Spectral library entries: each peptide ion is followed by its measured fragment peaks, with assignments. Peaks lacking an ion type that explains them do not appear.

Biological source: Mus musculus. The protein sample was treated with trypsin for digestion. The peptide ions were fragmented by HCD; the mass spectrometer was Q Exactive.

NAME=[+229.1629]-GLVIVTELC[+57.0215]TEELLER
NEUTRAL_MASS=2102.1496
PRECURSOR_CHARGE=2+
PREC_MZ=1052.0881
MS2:
* 102.056 | 4 <imm. E>
* 112.087 | 2 <imm. R-NH3>
* 157.109 | 2 <y1-H2O>
* 158.093 | 5 <y1-NH3>
* 175.119 | 34 <y1>
* 185.165 | 4 <int LV-CO>
* 213.087 | 2 <int TE-H2O>
* 213.160 | 4 <int LV>
* 215.139 | 5 <int EL-CO>
* 230.170 | 48 <whole tag>
* 231.098 | 6 <int TE>
* 243.134 | 5 <int EL>
* 259.197 | 14 <a1>
* 287.192 | 66 <b1>
* 304.162 | 3 <y2>
* 372.281 | 46 <a2>
* 400.221 | 3 <y3-NH3>
* 400.276 | 97 <b2>
* 417.245 | 4 <y3>
* 471.350 | 28 <a3>
* 499.345 | 100 <b3>
* 530.331 | 14 <y4>
* 584.434 | 9 <a4>
* 612.429 | 54 <b4>
* 659.372 | 13 <y5>
* 711.497 | 23 <b5>
* 794.533 | 5 <b6-H2O>
* 812.544 | 8 <b6>
* 889.461 | 2 <y7>
* 923.576 | 6 <b7-H2O>
* 941.586 | 12 <b7>
* 1049.496 | 5 <y8>
* 1054.675 | 7 <b8>
* 1162.574 | 5 <y9>
* 1163.582 | 6 <y9 isotope>
* 1291.618 | 4 <y10>
* 1392.672 | 9 <y11>
* 1393.677 | 11 <y11 isotope>
* 1491.732 | 8 <y12>
* 1492.738 | 9 <y12 isotope>
* 1604.810 | 4 <y13>
* 1605.816 | 5 <y13 isotope>
Match probability: 99%

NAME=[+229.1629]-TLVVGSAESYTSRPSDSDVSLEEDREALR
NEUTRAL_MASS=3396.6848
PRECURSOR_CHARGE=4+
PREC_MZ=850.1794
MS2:
* 112.087 | 14 <imm. R-NH3>
* 136.076 | 22 <imm. Y>
* 157.108 | 8 <y1-H2O>
* 158.092 | 17 <y1-NH3>
* 175.119 | 86 <y1>
* 230.170 | 56 <whole tag>
* 303.223 | 19 <a1>
* 314.183 | 8 <y5-NH3++>
* 322.696 | 100 <y5++>
* 331.218 | 55 <b1>
* 359.240 | 31 <y3>
* 380.209 | 34 <y6++>
* 416.308 | 15 <a2>
* 426.292 | 8 <b2-H2O>
* 444.303 | 69 <b2>
* 444.731 | 26 <y7++>
* 470.273 | 14 <y4-H2O>
* 488.283 | 26 <y4>
* 502.179 | 10 <int PSDSD>
* 515.376 | 15 <a3>
* 543.372 | 100 <b3>
* 609.309 | 8 <y10++>
* 627.358 | 11 <y5-NH3>
* 642.440 | 43 <b4>
* 644.385 | 16 <y5>
* 649.839 | 11 <y11-H2O++>
* 658.844 | 80 <y11++>
* 699.461 | 24 <b5>
* 759.873 | 36 <y13++>
* 768.481 | 11 <b6-H2O>
* 786.494 | 21 <b6>
* 804.716 | 10 <y21+++>
* 805.049 | 21 <y21+++ isotope>
* 839.518 | 8 <b7-H2O>
* 845.927 | 14 <prec-NH3++++>
* 846.178 | 13 <prec-NH3++++ isotope>
* 857.531 | 12 <b7>
* 871.427 | 10 <y7-NH3>
* 900.422 | 9 <y24+++>
* 909.430 | 36 <y16++>
* 940.487 | 23 <b16++>
* 940.984 | 29 <b16++ isotope>
* 986.572 | 18 <b8>
* 1000.468 | 10 <y8-NH3>
* 1001.475 | 10 <y8-NH3 isotope>
* 1041.514 | 40 <b18++>
* 1200.588 | 8 <y10-NH3>
Match probability: 99%

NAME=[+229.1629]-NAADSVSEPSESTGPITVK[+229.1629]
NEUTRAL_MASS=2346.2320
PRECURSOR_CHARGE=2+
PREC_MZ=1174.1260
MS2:
* 155.082 | 3 <int GP>
* 230.171 | 59 <whole tag>
* 296.125 | 2 <int SEP-H2O>
* 314.134 | 2 <int SEP>
* 316.219 | 9 <a1>
* 344.214 | 46 <b1>
* 359.250 | 2 <y1-NH3>
* 376.276 | 64 <y1>
* 387.256 | 19 <a2>
* 415.251 | 40 <b2>
* 458.293 | 7 <a3>
* 475.345 | 24 <y2>
* 486.288 | 27 <b3>
* 576.392 | 37 <y3>
* 584.288 | 2 <b4-NH3>
* 601.315 | 100 <b4>
* 660.350 | 3 <a5>
* 670.333 | 13 <b5-H2O>
* 688.347 | 50 <b5>
* 759.417 | 12 <a6>
* 769.404 | 9 <b6-H2O>
* 786.530 | 10 <y5>
* 787.416 | 25 <b6>
* 843.550 | 12 <y6>
* 856.434 | 7 <b7-H2O>
* 874.448 | 17 <b7>
* 944.601 | 7 <y7>
* 975.489 | 4 <a8>
* 985.479 | 14 <b8-H2O>
* 1003.491 | 21 <b8>
* 1031.628 | 9 <y8>
* 1160.669 | 3 <y9>
* 1165.124 | 2 <prec-H2O++>
* 1316.614 | 3 <b11>
* 1344.754 | 12 <y11>
Match probability: 99%

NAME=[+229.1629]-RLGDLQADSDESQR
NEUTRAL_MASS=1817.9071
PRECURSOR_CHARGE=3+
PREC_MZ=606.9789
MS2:
* 101.072 | 10 <imm. Q>
* 102.056 | 5 <imm. E>
* 112.087 | 5 <imm. R-NH3>
* 158.093 | 11 <y1-NH3>
* 175.119 | 27 <y1>
* 193.640 | 10 <b1++>
* 216.099 | 5 <int SQ>
* 229.118 | 4 <int DL>
* 230.171 | 9 <whole tag>
* 303.179 | 4 <y2>
* 336.206 | 100 <b4++>
* 390.211 | 17 <y3>
* 392.747 | 5 <b5++>
* 456.778 | 16 <b6++>
* 482.330 | 5 <b2-NH3>
* 501.242 | 7 <y4-H2O>
* 519.254 | 31 <y4>
* 539.354 | 8 <b3-NH3>
* 541.296 | 4 <b8-NH3++>
* 549.810 | 19 <b8++>
* 601.305 | 4 <prec-NH3+++>
* 634.279 | 5 <y5>
* 650.840 | 14 <b10++>
* 651.340 | 18 <b10++ isotope>
* 654.379 | 37 <b4-NH3>
* 671.406 | 15 <b4>
* 721.312 | 19 <y6>
* 767.466 | 7 <b5-NH3>
* 836.340 | 11 <y7>
* 907.376 | 10 <y8>
* 1148.520 | 4 <y10>
Match probability: 99%

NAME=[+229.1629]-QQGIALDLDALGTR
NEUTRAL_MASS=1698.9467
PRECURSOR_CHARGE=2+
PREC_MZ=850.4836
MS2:
* 101.072 | 10 <imm. Q>
* 158.093 | 12 <y1-NH3>
* 175.119 | 25 <y1>
* 201.124 | 9 <int LD-CO>
* 229.119 | 7 <int LD>
* 230.171 | 92 <whole tag>
* 242.150 | 8 <int GIA>
* 300.156 | 11 <int ALD>
* 316.162 | 13 <y3-NH3>
* 330.234 | 29 <a1>
* 333.190 | 6 <y3>
* 358.229 | 46 <b1>
* 458.294 | 8 <a2>
* 486.288 | 24 <b2>
* 517.310 | 100 <y5>
* 543.310 | 33 <b3>
* 628.398 | 18 <a4>
* 656.393 | 31 <b4>
* 727.431 | 22 <b5>
* 745.421 | 39 <y7>
* 840.512 | 9 <b6>
* 841.972 | 6 <prec-NH3++>
* 860.450 | 6 <y8>
* 955.542 | 29 <b7>
* 1044.566 | 9 <y10>
* 1183.654 | 11 <b9>
* 1214.679 | 6 <y12>
* 1325.711 | 7 <y13-NH3>
Match probability: 99%